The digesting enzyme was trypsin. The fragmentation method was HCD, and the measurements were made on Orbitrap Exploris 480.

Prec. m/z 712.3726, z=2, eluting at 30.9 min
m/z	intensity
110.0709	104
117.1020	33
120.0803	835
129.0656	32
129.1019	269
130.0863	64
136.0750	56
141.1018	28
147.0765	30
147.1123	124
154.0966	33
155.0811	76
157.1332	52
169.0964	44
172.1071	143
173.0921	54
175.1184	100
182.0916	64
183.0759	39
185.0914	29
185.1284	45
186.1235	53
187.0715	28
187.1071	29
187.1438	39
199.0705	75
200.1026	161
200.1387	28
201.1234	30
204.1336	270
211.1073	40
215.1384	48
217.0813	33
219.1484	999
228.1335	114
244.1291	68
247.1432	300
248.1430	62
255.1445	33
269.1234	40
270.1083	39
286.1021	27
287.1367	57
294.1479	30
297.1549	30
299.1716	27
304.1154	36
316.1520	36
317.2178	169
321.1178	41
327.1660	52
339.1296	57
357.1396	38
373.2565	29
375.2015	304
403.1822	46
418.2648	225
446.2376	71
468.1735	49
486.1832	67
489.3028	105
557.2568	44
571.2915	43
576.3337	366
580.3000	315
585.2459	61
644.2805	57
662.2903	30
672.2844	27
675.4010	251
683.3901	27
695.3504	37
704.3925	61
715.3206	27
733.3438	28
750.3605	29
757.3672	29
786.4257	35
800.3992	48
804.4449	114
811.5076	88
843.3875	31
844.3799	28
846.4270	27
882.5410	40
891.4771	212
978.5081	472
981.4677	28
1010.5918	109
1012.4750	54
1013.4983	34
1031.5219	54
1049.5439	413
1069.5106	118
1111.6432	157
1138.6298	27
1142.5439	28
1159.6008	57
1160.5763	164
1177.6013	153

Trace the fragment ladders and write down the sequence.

Converting the precursor at m/z 712.3726 (2+) to neutral mass gives 1422.731 Da.

y ladder, read from the C-terminal end, beginning with water plus a proton (19.018):
y1 147.1123: +128.0945 = K
y2 204.1336: +57.0213 = G
y3 317.2178: +113.0842 = L/I
y4 418.2648: +101.0470 = T
y5 489.3028: +71.0380 = A
y6 576.3337: +87.0309 = S
y7 675.4010: +99.0673 = V
y8 804.4449: +129.0439 = E
y9 891.4771: +87.0322 = S
y10 978.5081: +87.0310 = S
y11 1049.5439: +71.0358 = A
y12 1177.6013: +128.0574 = Q
Last y ion to whole peptide (MH+): 246.14 = a gap that may be F + V (this step gives no order)

b series, reading in from the N-terminus, initial value a proton (1.007):
b2 247.1432: +246.1359 = a gap that may be F + V (this step gives no order)
b3 375.2015: +128.0583 = Q
b4 446.2376: +71.0361 = A

Combined: <gap 246.1359>QASSEVSATLGK. These steps give only the mass of each gap. L is written for L/I.

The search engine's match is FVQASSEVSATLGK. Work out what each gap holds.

246.1359: FV, 246.137 by calculation
Total: 1422.735 Da calculated, 1422.731 Da from the precursor.

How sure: confident
Fragment matches:
120.0803  Imm-F
129.1019  y1-H2O
130.0863  y1-NH3
147.1123  y1
155.0811  int. AT-H2O
172.1071  int. QA-CO
173.0921  int. AT
186.1235  y2-H2O
187.1071  y2-NH3
187.1438  int. TL-CO
199.0705  int. SE-H2O
200.1026  int. QA
200.1387  int. VQ-CO
204.1336  y2
215.1384  int. TL
217.0813  int. SE
219.1484  a2
228.1335  int. VQ
247.1432  b2
269.1234  int. QAS-H2O
286.1021  int. SSE-H2O
287.1367  int. QAS
299.1716  int. VQA
304.1154  int. SSE
316.1520  int. SEV
317.2178  y3
375.2015  b3
403.1822  int. SSEV
418.2648  y4
446.2376  b4
489.3028  y5
576.3337  y6
580.3000  y12-H2O++
675.4010  y7
786.4257  y8-H2O
804.4449  y8
891.4771  y9
978.5081  y10
1049.5439  y11
1159.6008  y12-H2O
1160.5763  y12-NH3
1177.6013  y12